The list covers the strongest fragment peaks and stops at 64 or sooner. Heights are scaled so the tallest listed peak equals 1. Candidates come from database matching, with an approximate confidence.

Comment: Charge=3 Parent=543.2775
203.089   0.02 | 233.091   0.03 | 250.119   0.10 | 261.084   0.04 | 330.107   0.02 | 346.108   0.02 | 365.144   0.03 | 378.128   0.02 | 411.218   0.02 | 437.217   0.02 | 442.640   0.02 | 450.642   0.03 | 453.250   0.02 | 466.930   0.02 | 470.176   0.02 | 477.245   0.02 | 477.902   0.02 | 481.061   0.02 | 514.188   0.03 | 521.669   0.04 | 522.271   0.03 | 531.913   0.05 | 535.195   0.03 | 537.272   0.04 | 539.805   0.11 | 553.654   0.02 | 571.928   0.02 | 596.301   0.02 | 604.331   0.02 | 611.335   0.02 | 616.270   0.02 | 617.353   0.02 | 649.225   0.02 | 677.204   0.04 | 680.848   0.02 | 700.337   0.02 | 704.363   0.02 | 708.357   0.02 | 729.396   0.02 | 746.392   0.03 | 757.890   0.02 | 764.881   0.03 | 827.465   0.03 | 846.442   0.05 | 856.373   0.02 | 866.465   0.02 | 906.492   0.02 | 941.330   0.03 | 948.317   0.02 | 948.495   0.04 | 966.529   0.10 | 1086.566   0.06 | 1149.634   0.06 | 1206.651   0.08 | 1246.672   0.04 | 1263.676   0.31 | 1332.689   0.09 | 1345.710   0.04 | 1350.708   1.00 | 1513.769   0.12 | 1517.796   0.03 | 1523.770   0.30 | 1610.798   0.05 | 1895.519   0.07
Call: NYSGGAITTEFGVRR
Chance of being right: 0.90
Modifications: none
Molecular formula: C70H110N22O23
Theoretical neutral mass: 1626.8114 Da
Precursor error: -0.5 ppm
Explained intensity: 55%
Backbone bonds with an ion: 6 of 14
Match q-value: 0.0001
Protein match: Susd and RagB outer membrane lipoprotein (SAMN05444388_10227, A0A1M5IBB6)
Protein's organism: Flavobacterium johnsoniae
Order not fixed by the main ion series: I7-R15
Assigned peaks:
  250.12 a2
  261.08 b2-NH3
  365.14 b3
  537.27 prec-H2O^3+
  539.81 y9^2+
  617.35 y5-NH3
  746.39 y6-NH3
  948.50 y8-NH3
  1149.63 y10
  1206.65 y11
  1263.68 y12
  1332.69 y13-H2O
  1350.71 y13
  1513.77 y14

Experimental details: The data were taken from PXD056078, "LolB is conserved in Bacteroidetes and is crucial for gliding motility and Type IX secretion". organism=Flavobacterium johnsoniae. Protease: trypsin. The measurements were made on timsTOF Pro.